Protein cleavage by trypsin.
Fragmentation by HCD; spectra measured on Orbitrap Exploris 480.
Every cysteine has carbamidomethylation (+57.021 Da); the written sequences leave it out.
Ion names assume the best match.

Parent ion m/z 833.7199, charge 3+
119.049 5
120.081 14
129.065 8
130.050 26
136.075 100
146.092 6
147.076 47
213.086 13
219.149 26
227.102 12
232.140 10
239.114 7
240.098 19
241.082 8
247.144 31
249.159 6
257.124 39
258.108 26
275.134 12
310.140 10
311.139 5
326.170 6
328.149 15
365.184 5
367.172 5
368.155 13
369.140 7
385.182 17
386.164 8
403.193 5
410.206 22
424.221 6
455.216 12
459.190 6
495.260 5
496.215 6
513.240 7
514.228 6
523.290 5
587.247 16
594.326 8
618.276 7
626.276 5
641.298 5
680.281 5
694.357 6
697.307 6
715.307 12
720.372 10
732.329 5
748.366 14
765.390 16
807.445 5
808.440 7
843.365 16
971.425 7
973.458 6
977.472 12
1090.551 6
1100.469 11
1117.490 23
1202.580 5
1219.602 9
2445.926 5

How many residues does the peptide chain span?
Residue count: 21.

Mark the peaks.
136.075 = imm(Y), 147.076 = y1, 257.124 = y2-H2O, 247.144 = b2, 258.108 = y2-NH3, 130.050 = y1-NH3, 219.149 = a2, 1117.490 = y9, 410.206 = b3, 385.182 = y3-H2O, 765.390 = b7, 587.247 = int. PETMQ, 328.149 = int. PET, 120.081 = imm(F), 748.366 = b7-NH3, 213.086 = int. PD, 227.102 = int. PE, 275.134 = y2, 715.307 = int. PETMQQ, 977.472 = b9, 1100.469 = y9-NH3, 310.140 = int. PET-H2O, 1219.602 = b11, 594.326 = b5, 386.164 = y3-NH3, 129.065 = y1-H2O, 618.276 = int. PDIEY, 513.240 = y4-H2O, 424.221 = int. FYL, 326.170 = int. PDI, 459.190 = int. PETM, 1090.551 = b10, 514.228 = y4-NH3, 495.260 = int. FYLA, 523.290 = b4, 311.139 = int. FY, 403.193 = y3, 1202.580 = b11-NH3

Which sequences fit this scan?
VFYLAGNPDIEYPETMQQQQQ
ID confidence: 99%
Alternatives: none close

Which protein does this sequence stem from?
Glycinin G4 (GY4, P02858, Glycine max), residues 186 to 206.

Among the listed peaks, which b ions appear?
b2, b3, b4, b5, b7, b9, b10 and b11.

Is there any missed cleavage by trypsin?
None were missed.

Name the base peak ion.
The annotation at m/z 136.075 is imm(Y), which stands for the immonium ion of tyrosine.